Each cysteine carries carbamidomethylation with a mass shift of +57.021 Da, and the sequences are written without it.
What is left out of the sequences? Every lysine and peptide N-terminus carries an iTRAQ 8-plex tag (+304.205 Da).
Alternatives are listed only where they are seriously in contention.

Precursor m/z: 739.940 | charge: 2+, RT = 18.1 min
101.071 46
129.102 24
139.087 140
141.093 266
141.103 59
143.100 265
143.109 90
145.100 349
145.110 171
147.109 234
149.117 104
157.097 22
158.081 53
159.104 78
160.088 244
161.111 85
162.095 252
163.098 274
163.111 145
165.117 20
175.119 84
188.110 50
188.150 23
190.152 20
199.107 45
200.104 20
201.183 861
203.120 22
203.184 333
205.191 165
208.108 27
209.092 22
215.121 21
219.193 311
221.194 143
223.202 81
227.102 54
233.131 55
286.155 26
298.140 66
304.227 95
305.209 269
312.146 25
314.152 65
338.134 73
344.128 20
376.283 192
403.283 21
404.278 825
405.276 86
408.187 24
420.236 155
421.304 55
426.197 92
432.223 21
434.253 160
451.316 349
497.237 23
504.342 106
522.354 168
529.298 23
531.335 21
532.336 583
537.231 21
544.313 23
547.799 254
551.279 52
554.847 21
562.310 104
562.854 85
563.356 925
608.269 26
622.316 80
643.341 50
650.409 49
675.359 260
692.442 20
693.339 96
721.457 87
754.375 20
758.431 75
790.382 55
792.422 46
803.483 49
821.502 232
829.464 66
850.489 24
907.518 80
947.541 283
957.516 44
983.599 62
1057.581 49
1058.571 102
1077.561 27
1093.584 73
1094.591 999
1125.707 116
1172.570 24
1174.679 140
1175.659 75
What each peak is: y1 +K 451.316 | y2 +A 522.354 | y3 +Q 650.409 | y5 +EA 850.489 | y6 +P 947.541 | b1 +V 404.278 | b2 +Q 532.336 | b4 +PE 758.431 | b5 +A 829.464 | b6 +Q 957.516 | y7-H2O 1057.581 | y7-NH3 1058.571 | y7-H2O++ 529.298 | a1 376.283 | a2 504.342 | PEA internal 298.140 | QPEA internal 426.197 | PEAQA internal 497.237 | imm(Q) 101.071 | intact tag 305.209
Likeliest peptide: VQPEAQAK [99%]
Intensity explained: 25%; Bonds covered: 7 of 7; Protein's organism: Homo sapiens; Order not fixed by the main ion series: none

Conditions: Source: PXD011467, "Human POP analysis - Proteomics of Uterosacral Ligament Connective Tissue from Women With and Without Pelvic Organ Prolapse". The sample was taken from Homo sapiens. The proteins were cleaved with trypsin. Instrument | Q Exactive.